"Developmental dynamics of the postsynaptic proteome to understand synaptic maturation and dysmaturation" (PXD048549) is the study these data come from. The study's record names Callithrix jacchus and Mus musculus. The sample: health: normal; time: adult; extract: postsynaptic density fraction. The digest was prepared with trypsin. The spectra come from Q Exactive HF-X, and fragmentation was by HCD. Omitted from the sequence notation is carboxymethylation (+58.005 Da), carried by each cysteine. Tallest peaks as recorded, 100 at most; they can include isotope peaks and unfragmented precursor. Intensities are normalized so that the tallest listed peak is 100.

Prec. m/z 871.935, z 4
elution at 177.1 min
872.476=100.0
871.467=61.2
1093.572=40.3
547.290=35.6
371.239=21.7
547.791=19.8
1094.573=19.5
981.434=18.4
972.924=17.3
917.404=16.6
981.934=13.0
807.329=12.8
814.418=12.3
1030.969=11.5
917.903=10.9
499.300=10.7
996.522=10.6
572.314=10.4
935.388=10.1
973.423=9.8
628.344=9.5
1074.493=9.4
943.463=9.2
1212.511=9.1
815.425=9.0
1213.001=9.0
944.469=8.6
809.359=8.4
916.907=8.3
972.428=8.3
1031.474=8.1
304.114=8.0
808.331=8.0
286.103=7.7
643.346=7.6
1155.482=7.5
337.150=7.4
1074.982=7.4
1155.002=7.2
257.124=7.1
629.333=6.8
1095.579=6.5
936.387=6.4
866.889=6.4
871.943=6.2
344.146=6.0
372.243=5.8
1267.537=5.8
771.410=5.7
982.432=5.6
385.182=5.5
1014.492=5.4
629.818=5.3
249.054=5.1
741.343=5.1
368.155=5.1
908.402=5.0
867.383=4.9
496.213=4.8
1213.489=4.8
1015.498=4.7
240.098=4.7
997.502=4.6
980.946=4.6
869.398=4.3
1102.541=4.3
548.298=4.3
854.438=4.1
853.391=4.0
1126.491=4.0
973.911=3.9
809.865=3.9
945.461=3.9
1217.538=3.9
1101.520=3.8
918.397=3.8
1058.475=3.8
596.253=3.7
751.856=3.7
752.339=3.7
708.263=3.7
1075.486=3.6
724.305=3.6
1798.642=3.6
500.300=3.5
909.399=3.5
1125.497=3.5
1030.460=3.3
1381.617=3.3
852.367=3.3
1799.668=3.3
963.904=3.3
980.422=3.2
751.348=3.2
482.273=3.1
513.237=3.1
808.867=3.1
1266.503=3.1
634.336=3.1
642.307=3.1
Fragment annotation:
- y5, 572.314
- y6, 643.346
- y7, 771.410
- y9, 996.522
- y10, 1093.572
- y10++, 547.290
- b6, 741.343
- b7, 869.398
- b9, 1125.497
- b11, 1381.617
- b3-NH3, 337.150
- b5-NH3, 596.253
- b6-NH3, 724.305
- b7-NH3, 852.367
- b8-NH3, 980.422
- int. QQQ, 385.182
- int. QQQQ, 513.237
- y10++ isotope, 547.791
- y10 isotope, 1094.573
- y10 2nd isotope, 1095.579
- b9 isotope, 1126.491
Rank 1: QPQMQQQQQQQQQQQSLGLQPPQQAPTQAR [0.90]
Monoisotopic mass: 3483.7026 Da | Cleavages seen: 9 of 29 | Protein match: Bassoon presynaptic cytomatrix protein (BSN, A0A8I3W967) | Location: 3557-3586 | Taxon: Callithrix jacchus | Order not fixed by the main ion series: Q1-Q6, Q12-Q20, P22-Q23, P26-R30